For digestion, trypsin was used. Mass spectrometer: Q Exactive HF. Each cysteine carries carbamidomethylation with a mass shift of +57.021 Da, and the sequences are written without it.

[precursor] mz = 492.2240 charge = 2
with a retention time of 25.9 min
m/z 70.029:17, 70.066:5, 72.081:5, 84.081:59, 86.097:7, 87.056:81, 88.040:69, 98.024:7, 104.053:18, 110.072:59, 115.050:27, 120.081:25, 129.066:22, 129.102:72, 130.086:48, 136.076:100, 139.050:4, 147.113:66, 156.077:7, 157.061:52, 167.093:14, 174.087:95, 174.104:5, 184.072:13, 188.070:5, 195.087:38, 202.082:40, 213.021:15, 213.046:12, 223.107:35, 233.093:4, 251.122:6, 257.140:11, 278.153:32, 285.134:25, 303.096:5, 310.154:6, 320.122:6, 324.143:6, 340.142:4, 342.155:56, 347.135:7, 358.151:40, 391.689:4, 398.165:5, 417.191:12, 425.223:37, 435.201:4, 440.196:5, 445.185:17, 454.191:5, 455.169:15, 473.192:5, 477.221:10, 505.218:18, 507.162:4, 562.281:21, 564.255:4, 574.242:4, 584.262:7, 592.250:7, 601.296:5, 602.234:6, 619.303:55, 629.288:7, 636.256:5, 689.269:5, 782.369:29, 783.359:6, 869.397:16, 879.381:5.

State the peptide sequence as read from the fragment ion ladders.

The precursor ion (m/z 492.2240, charge 2+) has a neutral mass of 982.433 Da.

y ladder as read from the C-terminus, with water plus a proton (19.018) as the base:
y1 147.113: +128.095 = K
y2 278.153: +131.040 = M
y3 425.223: +147.070 = F
y4 562.281: +137.058 = H
y5 619.303: +57.022 = G
y6 782.369: +163.066 = Y
y7 869.397: +87.028 = S
From: last y ion; to: whole peptide (MH+); difference: 114.04 = N

NSYGHFMK, calculated mass 982.433 Da, is the peptide that was matched.

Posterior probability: 99%
Annotation: 147.113 -> y(1) | 278.153 -> y(2) | 425.223 -> y(3) | 562.281 -> y(4) | 619.303 -> y(5) | 310.154 -> y(5)++ | 782.369 -> y(6) | 391.689 -> y(6)++ | 869.397 -> y(7) | 435.201 -> y(7)++ | 202.082 -> b(2) | 129.102 -> y(1)-H2O | 130.086 -> y(1)-NH3 | 184.072 -> b(2)-H2O | 347.135 -> b(3)-H2O | 689.269 -> b(6)-NH3 | 87.056 -> a(1) | 174.087 -> a(2) | 167.093 -> internal GH-CO | 195.087 -> internal GH | 257.140 -> internal HF-CO | 285.134 -> internal HF | 342.155 -> internal GHF | 358.151 -> internal YGH | 445.185 -> internal SYGH | 505.218 -> internal YGHF | 84.081 -> Imm-K-NH3 | 104.053 -> Imm-M | 110.072 -> Imm-H | 120.081 -> Imm-F | 136.076 -> Imm-Y